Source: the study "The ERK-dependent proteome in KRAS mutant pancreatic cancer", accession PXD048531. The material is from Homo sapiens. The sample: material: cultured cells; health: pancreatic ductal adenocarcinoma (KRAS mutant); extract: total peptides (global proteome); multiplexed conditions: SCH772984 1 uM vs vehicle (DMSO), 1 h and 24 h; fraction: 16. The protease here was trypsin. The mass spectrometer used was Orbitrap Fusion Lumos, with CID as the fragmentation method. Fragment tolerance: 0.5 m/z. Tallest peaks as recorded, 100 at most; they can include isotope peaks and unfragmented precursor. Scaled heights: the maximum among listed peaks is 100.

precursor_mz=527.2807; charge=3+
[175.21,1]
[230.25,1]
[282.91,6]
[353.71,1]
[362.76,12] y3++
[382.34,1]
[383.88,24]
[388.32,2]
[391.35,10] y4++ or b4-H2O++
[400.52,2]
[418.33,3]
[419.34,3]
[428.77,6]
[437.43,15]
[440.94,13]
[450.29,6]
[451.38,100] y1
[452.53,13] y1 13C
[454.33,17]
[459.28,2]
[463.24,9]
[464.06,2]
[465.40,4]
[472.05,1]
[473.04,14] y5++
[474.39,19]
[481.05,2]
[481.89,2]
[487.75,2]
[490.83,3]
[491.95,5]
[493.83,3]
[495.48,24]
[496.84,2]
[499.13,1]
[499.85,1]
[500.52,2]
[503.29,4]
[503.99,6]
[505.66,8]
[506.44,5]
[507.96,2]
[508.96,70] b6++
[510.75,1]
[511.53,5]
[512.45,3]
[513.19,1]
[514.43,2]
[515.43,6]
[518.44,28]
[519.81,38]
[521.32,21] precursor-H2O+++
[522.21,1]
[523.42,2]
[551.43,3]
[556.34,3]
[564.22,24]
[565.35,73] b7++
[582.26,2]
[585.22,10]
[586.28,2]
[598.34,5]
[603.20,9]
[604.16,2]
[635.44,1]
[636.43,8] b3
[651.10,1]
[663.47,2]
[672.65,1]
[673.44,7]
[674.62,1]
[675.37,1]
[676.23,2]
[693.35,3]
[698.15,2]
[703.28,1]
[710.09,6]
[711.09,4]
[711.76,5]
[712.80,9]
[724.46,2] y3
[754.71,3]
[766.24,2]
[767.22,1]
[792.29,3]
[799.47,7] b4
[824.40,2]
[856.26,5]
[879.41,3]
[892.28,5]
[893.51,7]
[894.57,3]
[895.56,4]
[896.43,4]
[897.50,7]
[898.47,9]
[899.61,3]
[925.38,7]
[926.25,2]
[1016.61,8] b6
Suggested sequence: [+304.2071]-DSEYGC[+57.0215]LK[+304.2071] (prob. 95%)
PTMs: a TMTpro tag on the N-terminus, carbamidomethylation on C6 and a TMTpro tag on K8
Molecular formula: C56[13C]14H112N12[15N]4O22S
Calculated mass: 1578.8209 Da
Precursor error: -0.4 ppm
Explained intensity: 42%
Cleavages seen: 5 of 7
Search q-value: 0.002
Protein match: Endoribonuclease Dicer (DICER1, Q9UPY3)
Position in protein: 1636-1643
Organism: Homo sapiens
Order taken from the database: D1-E3